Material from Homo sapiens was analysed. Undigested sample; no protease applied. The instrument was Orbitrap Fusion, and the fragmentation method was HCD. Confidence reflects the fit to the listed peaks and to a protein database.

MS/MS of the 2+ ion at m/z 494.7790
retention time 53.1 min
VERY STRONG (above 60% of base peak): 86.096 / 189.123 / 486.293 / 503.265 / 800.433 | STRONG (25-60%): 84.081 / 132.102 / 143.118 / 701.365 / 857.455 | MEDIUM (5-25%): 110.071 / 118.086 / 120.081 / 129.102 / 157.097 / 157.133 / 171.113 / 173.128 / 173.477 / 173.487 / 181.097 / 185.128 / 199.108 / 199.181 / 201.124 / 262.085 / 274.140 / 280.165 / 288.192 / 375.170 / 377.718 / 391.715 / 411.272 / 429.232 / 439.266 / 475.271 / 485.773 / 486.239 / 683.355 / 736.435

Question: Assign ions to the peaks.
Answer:
84.081,imm K-NH3
86.096,imm L/I
129.102,internal-VG-CO
132.102,y1
157.097,internal-VG
171.113,y2-H2O
173.128,internal-TV-CO
181.097,internal-PT-H2O
189.123,y2
199.108,internal-PT
201.124,internal-TV
262.085,internal-M[Oxidation]N
288.192,y3
375.170,internal-M[Oxidation]NI
391.715,b7-H2O^2
429.232,b8^2
439.266,b4-CH4SO
475.271,a4
485.773,precursor-H2O^2
486.239,b4-NH3
486.293,y5
503.265,b4
683.355,b6-H2O
701.365,b6
736.435,b7-CH4SO
800.433,b7
857.455,b8

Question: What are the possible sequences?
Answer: KM[Oxidation]NIPTVGI, probability 99%

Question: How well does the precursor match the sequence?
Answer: theoretical_mz=494.7784; error=+1.2 ppm.

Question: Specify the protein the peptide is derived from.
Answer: Small ribosomal subunit protein uS2m (MRPS2, Q9Y399), residues 214 to 222.

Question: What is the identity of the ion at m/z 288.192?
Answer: At m/z 288.192 the ion is y3, which denotes the last 3 residues (VGI), charge 1+.

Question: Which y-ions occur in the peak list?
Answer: y1, y2, y3 and y5.